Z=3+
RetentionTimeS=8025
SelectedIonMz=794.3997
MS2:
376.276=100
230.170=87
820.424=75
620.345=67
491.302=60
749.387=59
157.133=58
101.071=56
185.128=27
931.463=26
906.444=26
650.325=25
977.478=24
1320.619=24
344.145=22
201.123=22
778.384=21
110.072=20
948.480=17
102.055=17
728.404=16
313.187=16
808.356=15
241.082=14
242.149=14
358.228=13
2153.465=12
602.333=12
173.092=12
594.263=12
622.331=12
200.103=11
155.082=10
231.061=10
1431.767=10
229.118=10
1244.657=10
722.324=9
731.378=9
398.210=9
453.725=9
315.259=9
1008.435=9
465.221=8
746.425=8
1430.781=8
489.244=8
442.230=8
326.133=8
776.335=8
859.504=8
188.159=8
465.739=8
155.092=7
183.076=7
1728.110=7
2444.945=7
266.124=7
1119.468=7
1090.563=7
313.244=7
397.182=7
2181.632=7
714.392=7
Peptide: ALQEAHQQALDDLQAEEDK[TMT6plex] (confidence 0.99)
Mods: a TMT 6/10/11-plex tag on K19
Elemental formula: C97[13C]4H162N27[15N]O38
Theoretical neutral mass: 2380.1709 Da
Precursor error: +2.7 ppm
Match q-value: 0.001
Measured neutral mass: 2380.177 Da
Fragment matches: 376.276 y_1 | 491.302 y_2 | 620.345 y_3 | 749.387 y_4 | 820.424 y_5 | 948.480 y_6 | 185.128 b_2 | 313.187 b_3 | 442.230 b_4 | 650.325 b_6 | 778.384 b_7 | 906.444 b_8 | 453.725 b_8^2 | 977.478 b_9 | 489.244 b_9^2 | 1090.563 b_10 | 1320.619 b_12 | 602.333 y_3-H2O | 731.378 y_4-H2O | 931.463 y_6-NH3 | 465.739 y_6-H2O^2 | 157.133 a_2 | 622.331 a_6 | 200.103 int. QA | 201.123 int. LD-CO | 229.118 int. LD | 231.061 int. DD | 242.149 int. LQ | 266.124 int. HQ | 344.145 int. LDD | 465.221 int. AHQQ | 101.071 Imm-Q | 102.055 Imm-E | 110.072 Imm-H | 230.170 intact tag

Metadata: Sample species: Oryctolagus cuniculus. The sample: strain: New Zealand White; material: left ventricular myocardium; tmt channels: daunorubicin-treated and saline control, 3 animals each. Digest: trypsin. Fragmentation by HCD; spectra measured on Q Exactive.